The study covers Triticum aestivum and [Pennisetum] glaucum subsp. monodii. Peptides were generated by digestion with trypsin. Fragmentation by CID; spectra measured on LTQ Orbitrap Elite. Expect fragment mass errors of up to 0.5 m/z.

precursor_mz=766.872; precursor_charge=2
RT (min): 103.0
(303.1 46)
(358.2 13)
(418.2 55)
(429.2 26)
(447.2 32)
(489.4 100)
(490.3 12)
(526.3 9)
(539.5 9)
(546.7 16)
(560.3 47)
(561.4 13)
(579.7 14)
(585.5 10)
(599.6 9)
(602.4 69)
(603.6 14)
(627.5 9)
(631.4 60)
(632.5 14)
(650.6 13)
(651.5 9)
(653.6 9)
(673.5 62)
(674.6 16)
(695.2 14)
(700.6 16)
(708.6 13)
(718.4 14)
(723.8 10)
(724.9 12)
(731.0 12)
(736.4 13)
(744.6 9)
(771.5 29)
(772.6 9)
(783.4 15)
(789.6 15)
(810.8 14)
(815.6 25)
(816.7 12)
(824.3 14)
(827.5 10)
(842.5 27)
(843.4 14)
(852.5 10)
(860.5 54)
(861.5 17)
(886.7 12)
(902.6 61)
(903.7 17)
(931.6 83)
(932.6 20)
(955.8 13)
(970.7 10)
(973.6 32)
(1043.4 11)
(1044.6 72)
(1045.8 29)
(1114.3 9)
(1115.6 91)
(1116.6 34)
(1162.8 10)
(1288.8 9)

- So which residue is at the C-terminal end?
  Arginine (R).

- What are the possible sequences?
  [Acetyl]-MDSALASAAAIADQR
Probability correct: 99%

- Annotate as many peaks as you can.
  y2+ 303.1
b3-H2O+ 358.2
y3+ 418.2
b4-H2O+ 429.2
b4+ 447.2
y4+ 489.4
y4+ 13C 490.3
b5+ 560.3
b5+ 13C 561.4
y12++ 579.7
y5+ 602.4
y5+ 13C 603.6
b6+ 631.4
b6+ 13C 632.5
y6+ 673.5
y6+ 13C 674.6
b7+ 718.4
y7+ 744.6
b8+ 789.6
y8+ 815.6
y8+ 13C 816.7
b9-H2O+ 842.5
b9-H2O+ 13C 843.4
b9+ 860.5
b9+ 13C 861.5
y9+ 902.6
y9+ 13C 903.7
b10+ 931.6
b10+ 13C 932.6
y10+ 973.6
b11+ 1044.6
b12+ 1115.6
b12+ 13C 1116.6

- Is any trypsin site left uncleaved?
  Missed sites: 0.

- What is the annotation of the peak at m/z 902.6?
  Identity of m/z 902.6: y9+ - the last 9 residues (SAAAIADQR), charge 1+.

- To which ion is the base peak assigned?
  The ion y4+ gives the peak at m/z 489.4; it corresponds to the last 4 residues (ADQR), charge 1+.